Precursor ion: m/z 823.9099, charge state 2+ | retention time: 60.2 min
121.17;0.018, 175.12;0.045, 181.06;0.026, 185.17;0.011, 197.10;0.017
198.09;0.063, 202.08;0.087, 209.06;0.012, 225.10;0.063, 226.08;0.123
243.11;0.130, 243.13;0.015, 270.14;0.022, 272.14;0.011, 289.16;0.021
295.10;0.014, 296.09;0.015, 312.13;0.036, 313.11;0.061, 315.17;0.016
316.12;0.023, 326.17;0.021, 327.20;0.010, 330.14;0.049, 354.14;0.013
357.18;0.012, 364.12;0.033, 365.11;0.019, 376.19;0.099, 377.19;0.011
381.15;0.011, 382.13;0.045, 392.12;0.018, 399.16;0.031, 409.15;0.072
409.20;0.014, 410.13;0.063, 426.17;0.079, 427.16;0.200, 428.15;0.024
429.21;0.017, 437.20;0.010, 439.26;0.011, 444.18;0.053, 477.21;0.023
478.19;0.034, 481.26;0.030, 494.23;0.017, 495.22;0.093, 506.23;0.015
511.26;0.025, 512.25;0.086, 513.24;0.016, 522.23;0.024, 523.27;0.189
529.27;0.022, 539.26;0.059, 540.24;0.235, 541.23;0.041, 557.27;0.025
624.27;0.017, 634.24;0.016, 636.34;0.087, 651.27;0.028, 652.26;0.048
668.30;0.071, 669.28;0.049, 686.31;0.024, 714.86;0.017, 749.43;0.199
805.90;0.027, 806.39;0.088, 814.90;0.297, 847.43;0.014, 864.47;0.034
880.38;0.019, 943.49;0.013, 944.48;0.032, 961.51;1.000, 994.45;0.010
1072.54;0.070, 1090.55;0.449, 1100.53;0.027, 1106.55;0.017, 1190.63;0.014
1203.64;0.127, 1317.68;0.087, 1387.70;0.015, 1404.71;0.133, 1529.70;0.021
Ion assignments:
| m/z | ion |
|---|---|
| 175.12 | y1 |
| 289.16 | y2 |
| 376.19 | y3 |
| 523.27 | y4 |
| 636.34 | y5 |
| 749.43 | y6 |
| 961.51 | y8 |
| 481.26 | y8^2+ |
| 1090.55 | y9 |
| 1203.64 | y10 |
| 1317.68 | y11 |
| 1404.71 | y12 |
| 243.11 | b2 |
| 330.14 | b3 |
| 444.18 | b4 |
| 557.27 | b5 |
| 686.31 | b6 |
| 272.14 | y2-NH3 |
| 506.23 | y4-NH3 |
| 847.43 | y7-NH3 |
| 943.49 | y8-H2O |
| 944.48 | y8-NH3 |
| 1072.54 | y9-H2O |
| 225.10 | b2-H2O |
| 226.08 | b2-NH3 |
| 312.13 | b3-H2O |
| 313.11 | b3-NH3 |
| 426.17 | b4-H2O |
| 427.16 | b4-NH3 |
| 539.26 | b5-H2O |
| 540.24 | b5-NH3 |
| 668.30 | b6-H2O |
| 669.28 | b6-NH3 |
| 880.38 | b8-H2O |
| 994.45 | b9-NH3 |
| 1106.55 | b10-H2O |
| 529.27 | a5 |
| 814.90 | prec-H2O^2+ |
| 202.08 | internal NS |
| 243.13 | internal IE |
| 315.17 | internal SNI |
| 316.12 | internal NSN |
| 326.17 | internal PDL |
| 357.18 | internal NIE |
| 429.21 | internal NSNI |
| 439.26 | internal PDLI |
Best hit: QNSNIEPDLIFSNR
Estimated confidence: very high
Chemical formula: C70H111N21O25 | Calculated mass: 1645.8060 Da | Precursor mass error: -0.5 ppm | Explained intensity: 78% | Bonds covered: 11 of 13 | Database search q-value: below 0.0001 | Protein match: Low-density lipoprotein receptor-related protein 2 (LRP2, F1N6H1)

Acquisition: Sample source (organism): Bos taurus. Conditions of this sample: strain: German Holstein; material: kidney cortex and medulla; medium: total mixed ration, 15% crude protein. The sample was digested using trypsin. Acquired on Q Exactive HF.